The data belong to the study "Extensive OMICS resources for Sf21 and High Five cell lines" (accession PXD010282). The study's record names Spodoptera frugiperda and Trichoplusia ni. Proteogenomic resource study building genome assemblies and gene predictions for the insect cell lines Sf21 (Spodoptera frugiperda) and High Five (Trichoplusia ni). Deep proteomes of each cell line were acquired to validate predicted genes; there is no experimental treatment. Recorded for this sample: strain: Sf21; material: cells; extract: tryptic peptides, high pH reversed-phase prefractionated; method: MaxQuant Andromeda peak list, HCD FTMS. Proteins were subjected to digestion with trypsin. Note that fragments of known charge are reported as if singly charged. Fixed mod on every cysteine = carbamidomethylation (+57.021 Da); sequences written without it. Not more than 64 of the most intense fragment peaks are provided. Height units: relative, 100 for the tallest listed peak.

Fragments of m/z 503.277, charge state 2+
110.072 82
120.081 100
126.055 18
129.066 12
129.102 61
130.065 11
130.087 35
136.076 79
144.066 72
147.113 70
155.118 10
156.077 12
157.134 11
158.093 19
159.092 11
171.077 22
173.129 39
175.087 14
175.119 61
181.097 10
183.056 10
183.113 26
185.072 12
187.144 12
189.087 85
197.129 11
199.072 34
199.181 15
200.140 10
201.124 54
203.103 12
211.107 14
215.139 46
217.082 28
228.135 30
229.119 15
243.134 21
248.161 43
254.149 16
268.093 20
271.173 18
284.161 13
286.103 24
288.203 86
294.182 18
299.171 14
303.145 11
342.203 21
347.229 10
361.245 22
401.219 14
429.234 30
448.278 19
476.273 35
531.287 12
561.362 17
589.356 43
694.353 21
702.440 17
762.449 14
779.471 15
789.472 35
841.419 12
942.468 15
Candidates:
1. DTSLIDITK: confident, 99%
Theoretical neutral mass: 1004.5390 Da
From protein: Muscle-specific protein 300 kDa isoform X1 (LOC118265080, A0A9R0F4L3)
Position in protein: 12735-12743
Residues whose order the peaks leave open: D1-T2
Assigned peaks:
- y1-H2O, 129.102
- y1-NH3, 130.087
- y1, 147.113
- a2, 189.087
- b2-H2O, 199.072
- b2, 217.082
- y2, 248.161
- b3-H2O, 286.103
- internal-LID, 342.203
- y3, 361.245
- internal-SLID, 429.234
- y4, 476.273
- y5, 589.356
- y6, 702.440
- y7, 789.472